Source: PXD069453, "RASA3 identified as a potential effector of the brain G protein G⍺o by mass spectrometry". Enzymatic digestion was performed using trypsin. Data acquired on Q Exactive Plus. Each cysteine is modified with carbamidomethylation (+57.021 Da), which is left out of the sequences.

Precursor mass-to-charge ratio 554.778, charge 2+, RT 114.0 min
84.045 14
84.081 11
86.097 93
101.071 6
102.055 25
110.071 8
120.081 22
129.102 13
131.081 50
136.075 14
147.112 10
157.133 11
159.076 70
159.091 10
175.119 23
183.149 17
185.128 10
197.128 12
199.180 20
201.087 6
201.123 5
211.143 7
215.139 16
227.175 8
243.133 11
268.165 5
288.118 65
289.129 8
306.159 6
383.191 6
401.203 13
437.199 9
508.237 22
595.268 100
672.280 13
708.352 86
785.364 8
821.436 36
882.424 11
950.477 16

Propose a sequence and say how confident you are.
SAELLSAMMR
Confidence in the match: confident, 99%

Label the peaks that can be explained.
175.12 -> y1 | 306.16 -> y2 | 437.20 -> y3 | 508.24 -> y4 | 595.27 -> y5 | 708.35 -> y6 | 821.44 -> y7 | 950.48 -> y8 | 159.08 -> b2 | 288.12 -> b3 | 401.20 -> b4 | 289.13 -> y2-NH3 | 383.19 -> b4-H2O | 131.08 -> a2 | 199.18 -> LL-CO internal | 201.09 -> AE internal | 201.12 -> LS internal | 215.14 -> EL-CO internal | 227.18 -> LL internal | 243.13 -> EL internal | 84.05 -> immonium E-H2O | 86.10 -> immonium L/I | 102.06 -> immonium E

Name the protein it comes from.
Guanine nucleotide-binding protein G(o) subunit alpha (Gnao1, P18872), residues 121 to 130.

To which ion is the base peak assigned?
The ion at m/z 595.268 is y5, corresponding to the last 5 residues (SAMMR), charge 1+.

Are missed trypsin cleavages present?
No, none.